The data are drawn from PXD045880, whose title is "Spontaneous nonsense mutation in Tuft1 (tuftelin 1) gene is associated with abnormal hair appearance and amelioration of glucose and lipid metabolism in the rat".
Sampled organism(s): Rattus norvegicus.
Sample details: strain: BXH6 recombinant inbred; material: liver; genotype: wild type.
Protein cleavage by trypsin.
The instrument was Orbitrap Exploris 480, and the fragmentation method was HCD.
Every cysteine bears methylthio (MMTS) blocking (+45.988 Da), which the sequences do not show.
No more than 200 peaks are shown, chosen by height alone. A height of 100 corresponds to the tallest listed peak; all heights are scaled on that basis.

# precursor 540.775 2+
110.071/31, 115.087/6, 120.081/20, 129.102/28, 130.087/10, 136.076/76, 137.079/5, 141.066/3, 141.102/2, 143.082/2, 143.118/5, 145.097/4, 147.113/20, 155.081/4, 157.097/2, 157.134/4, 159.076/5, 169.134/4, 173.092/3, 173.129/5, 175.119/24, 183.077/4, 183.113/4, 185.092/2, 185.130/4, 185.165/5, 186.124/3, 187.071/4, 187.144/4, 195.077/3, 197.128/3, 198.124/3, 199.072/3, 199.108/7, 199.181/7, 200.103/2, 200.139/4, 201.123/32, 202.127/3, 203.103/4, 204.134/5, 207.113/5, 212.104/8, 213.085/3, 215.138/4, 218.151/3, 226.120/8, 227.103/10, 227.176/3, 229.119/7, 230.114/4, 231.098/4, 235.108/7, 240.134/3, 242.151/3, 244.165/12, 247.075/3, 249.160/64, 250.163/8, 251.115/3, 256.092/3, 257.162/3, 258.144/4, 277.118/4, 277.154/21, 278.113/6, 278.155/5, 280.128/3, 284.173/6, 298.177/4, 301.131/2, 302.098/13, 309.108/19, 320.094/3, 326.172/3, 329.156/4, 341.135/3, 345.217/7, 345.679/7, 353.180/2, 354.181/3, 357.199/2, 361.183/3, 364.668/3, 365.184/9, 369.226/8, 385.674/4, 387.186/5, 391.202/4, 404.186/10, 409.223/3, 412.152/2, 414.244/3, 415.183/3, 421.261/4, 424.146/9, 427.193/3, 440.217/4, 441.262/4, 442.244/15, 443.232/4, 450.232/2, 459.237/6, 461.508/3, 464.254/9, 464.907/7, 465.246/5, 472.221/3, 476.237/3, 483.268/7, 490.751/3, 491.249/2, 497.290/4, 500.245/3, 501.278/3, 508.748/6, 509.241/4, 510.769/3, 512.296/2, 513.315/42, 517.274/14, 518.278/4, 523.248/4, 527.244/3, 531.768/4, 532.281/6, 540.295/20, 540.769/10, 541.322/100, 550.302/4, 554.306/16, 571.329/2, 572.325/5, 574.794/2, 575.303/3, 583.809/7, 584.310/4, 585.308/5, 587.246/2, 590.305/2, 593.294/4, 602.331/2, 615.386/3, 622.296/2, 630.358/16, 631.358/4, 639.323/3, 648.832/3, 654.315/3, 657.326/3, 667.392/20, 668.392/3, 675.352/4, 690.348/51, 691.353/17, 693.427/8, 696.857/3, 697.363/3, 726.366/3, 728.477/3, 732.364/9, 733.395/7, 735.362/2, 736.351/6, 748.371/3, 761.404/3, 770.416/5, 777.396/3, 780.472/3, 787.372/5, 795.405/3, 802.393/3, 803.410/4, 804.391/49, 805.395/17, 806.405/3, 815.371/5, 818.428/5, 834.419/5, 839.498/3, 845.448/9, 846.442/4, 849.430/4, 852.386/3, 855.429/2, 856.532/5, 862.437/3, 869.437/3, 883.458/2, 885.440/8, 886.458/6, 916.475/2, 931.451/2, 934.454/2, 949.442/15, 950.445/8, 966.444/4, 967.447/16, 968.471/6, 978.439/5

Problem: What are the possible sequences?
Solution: LYNPEVSMK (99%)

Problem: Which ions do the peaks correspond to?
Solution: y(1) (147.113), y(3) (365.184), y(4) (464.254), y(5) (593.294), y(6) (690.348), y(6)^2+ (345.679), y(7) (804.391), y(8) (967.447), b(2) (277.154), b(3) (391.202), y(1)-H2O (129.102), y(1)-NH3 (130.087), y(7)-NH3 (787.372), y(8)-H2O (949.442), a(2) (249.160), precursor-H2O^2+ (531.768), precursor^2+ (540.769), internal PEV (326.172), immonium Y (136.076), immonium Y 13C (137.079), a(2) 13C (250.163), b(2) 13C (278.155), y(6) 13C (691.353), y(7) 13C (805.395), y(7) 13C2 (806.405), y(8)-H2O 13C (950.445)
Probable co-eluting peptide: ADDILANPPR/2 at m/z 541.29, with y(1) (175.119), b(2) (187.071), b(3) (302.098), y(3) (369.226), b(4) (415.183), y(4) (483.268), y(5) (554.306), y(6) (667.392), y(7) (780.472)